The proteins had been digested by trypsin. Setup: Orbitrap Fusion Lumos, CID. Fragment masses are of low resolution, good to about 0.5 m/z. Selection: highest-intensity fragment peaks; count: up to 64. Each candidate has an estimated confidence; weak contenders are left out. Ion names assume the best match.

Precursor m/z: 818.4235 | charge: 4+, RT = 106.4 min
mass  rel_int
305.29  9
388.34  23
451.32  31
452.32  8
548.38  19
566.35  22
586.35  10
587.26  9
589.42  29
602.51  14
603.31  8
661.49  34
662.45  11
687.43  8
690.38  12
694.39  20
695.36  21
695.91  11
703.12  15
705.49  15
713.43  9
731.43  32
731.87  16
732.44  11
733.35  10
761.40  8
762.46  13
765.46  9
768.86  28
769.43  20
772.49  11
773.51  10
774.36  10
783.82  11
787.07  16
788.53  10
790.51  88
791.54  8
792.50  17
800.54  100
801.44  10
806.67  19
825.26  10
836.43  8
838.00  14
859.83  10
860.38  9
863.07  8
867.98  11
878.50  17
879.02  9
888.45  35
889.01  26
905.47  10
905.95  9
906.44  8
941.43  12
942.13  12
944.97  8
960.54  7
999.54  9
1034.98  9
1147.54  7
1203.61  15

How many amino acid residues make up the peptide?
Number of residues: 24.

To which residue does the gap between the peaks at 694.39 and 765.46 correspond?
Gap of 71.07 observed, consistent with residue mass 71.04 for alanine (A).

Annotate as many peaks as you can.
451.32 y1 +K(+304.21), 566.35 y2 +D, 694.39 y3 +Q, 765.46 y4 +A, 878.50 y5 +L, 731.43 y11^2, 867.98 y13^2 +LC(+57.02), 941.43 y14^2 +F, 1034.98 y15^2 +W, 690.38 b4, 1203.61 b9, 905.47 b13^2, 1147.54 b18^2, 960.54 y6-NH3, 586.35 b3-NH3, 769.43 b5-H2O, 888.45 a6, 452.32 y1 isotope

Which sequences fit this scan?
(+304.21)-GQLSPEGMVWFLC(+57.02)GPENSVLAQDK(+304.21)
Assignment confidence: confident, 99%

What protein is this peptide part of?
1-phosphatidylinositol 4,5-bisphosphate phosphodiesterase beta-2 (PLCB2, Q00722), residues 284 to 307.

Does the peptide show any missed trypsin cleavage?
It has none.

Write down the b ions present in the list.
b4, b9, b13 and b18.

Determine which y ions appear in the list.
y1, y2, y3, y4, y5, y11, y13, y14 and y15.